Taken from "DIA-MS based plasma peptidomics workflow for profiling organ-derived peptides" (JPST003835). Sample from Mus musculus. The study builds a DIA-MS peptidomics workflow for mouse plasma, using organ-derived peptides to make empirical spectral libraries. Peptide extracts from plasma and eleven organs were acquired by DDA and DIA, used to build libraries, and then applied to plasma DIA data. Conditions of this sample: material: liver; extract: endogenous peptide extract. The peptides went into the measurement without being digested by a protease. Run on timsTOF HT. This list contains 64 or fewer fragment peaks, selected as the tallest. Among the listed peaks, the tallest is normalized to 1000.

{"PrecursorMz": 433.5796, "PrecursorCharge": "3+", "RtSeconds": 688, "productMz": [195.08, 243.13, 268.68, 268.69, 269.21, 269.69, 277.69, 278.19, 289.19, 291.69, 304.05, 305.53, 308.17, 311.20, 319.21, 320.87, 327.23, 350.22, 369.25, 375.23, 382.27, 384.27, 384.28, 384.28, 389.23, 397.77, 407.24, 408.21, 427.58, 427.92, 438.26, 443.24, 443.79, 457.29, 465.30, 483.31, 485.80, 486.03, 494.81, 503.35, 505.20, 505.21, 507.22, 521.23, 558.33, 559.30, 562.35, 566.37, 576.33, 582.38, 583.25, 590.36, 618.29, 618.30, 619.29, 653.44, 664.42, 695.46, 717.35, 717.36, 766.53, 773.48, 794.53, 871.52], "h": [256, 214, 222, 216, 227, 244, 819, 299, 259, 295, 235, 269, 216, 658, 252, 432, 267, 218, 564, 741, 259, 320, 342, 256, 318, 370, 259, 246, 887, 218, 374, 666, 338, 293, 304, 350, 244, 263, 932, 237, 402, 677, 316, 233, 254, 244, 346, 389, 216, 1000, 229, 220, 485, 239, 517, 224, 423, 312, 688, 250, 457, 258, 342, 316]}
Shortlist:
1. RKPTVVLHGYE | 0.99
Modified residues: none; Chemical formula: C59H95N17O16; Intensity explained: 36%; Bonds covered: 6 of 10; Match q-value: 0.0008; Observed mass: 1297.717 Da; Residues whose order the peaks leave open: R1-T4, H8-G9
Assignments: 291.69 = b(5)++ | 308.17 = int(LHG) | 350.22 = int(VLH) | 397.77 = b(7)++ | 407.24 = int(VLHG) | 427.58 = precursor-H2O+++ | 457.29 = b(8)-H2O++ | 465.30 = b(4)-H2O | 483.31 = b(4) | 485.80 = b(9)-H2O++ | 494.81 = b(9)++ | 505.20 = y(4) | 576.33 = b(10)++ | 582.38 = b(5) | 618.29 = y(5) | 664.42 = b(6)-NH3 | 717.35 = y(6) | 766.53 = a(7) | 794.53 = b(7)